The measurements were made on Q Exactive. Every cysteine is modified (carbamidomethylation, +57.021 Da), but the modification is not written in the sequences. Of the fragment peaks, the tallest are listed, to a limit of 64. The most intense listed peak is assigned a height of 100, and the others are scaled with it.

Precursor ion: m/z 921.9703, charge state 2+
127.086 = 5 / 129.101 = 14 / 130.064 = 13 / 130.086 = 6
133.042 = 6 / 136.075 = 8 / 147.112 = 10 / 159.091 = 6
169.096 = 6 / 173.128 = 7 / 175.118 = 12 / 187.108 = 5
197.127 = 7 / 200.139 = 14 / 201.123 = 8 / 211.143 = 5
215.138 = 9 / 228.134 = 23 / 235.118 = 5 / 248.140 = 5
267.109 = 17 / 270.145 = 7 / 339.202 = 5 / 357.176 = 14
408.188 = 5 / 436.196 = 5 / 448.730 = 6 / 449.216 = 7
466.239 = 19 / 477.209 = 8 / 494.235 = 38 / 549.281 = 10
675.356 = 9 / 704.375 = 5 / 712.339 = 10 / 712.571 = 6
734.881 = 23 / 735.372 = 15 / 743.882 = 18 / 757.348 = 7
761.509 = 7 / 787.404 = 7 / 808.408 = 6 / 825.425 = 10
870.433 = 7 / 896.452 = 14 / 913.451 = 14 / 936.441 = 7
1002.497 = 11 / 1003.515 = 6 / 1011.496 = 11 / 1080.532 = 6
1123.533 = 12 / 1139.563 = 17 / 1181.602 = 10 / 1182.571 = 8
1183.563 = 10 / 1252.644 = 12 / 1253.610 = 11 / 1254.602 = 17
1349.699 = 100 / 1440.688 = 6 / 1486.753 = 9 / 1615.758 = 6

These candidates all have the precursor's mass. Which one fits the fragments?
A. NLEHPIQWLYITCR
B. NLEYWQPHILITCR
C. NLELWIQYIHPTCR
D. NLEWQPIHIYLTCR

Candidate A.

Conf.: 99%
Peak assignments:
ion	m/z
imm C(cam)	133.042
imm Y	136.075
imm W	159.091
y1	175.118
int. IT-H2O	197.127
a2	200.139
int. PI	211.143
int. IT	215.138
b2	228.134
int. HP	235.118
int. EH	267.109
int. PIQ	339.202
b3	357.176
y3	436.196
a4	466.239
b4-NH3	477.209
b4	494.235
y4	549.281
y10++	675.356
b6	704.375
y5	712.339
y11-H2O++	734.881
y11-NH3++	735.372
y11++	743.882
y12++	808.408
y6	825.425
precursor-NH3++	913.451
y7	1011.496
y8	1139.563
y9	1252.644
y10	1349.699
y11	1486.753